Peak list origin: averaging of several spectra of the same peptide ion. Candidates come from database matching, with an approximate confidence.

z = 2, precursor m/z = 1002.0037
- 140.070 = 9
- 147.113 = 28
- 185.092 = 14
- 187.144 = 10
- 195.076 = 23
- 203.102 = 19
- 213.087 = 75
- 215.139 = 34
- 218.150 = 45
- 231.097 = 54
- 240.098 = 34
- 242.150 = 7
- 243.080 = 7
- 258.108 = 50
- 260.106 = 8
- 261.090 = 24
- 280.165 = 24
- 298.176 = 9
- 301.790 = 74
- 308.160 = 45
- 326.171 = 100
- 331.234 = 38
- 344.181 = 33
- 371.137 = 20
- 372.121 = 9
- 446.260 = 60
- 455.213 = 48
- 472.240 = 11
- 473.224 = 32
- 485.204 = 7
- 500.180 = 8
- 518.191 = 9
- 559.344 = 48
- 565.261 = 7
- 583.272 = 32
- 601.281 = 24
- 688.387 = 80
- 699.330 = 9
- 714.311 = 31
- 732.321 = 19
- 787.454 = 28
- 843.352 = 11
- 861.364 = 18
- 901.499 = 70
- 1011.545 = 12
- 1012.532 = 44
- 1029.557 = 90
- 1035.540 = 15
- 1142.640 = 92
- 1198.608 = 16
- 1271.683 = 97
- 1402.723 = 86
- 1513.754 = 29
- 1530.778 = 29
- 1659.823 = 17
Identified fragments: 147.113: y1; 218.150: y2; 331.234: y3; 446.260: y4; 559.344: y5; 688.387: y6; 787.454: y7; 901.499: y8; 1029.557: y9; 1142.640: y10; 1271.683: y11; 1402.723: y12; 1530.778: y13; 1659.823: y14; 231.097: b2; 344.181: b3; 473.224: b4; 601.281: b5; 732.321: b6; 861.364: b7; 1011.545: y9-H2O; 1012.532: y9-NH3; 1513.754: y13-NH3; 213.087: b2-H2O; 326.171: b3-H2O; 455.213: b4-H2O; 583.272: b5-H2O; 714.311: b6-H2O; 843.352: b7-H2O; 203.102: a2; 187.144: TL-CO internal; 215.139: TL internal; 240.098: EQ-H2O internal; 242.150: IQ internal; 243.080: ME-H2O internal; 258.108: EQ internal; 260.106: QM internal; 261.090: ME internal; 472.240: TLEQ internal; 518.191: EQME internal
Candidate: ETLEQMEIQNVELDLAK
Est. probability: 99%
Also possible: none
Modifications: none
Calculated monoisotopic mass: 2001.9929 Da
Backbone bonds with an ion: 15 of 16
Protein: Signal transduction histidine-protein kinase BarA (barA, P0AEC5)

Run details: The sample material stems from Escherichia coli. The experiment used HCD for fragmentation.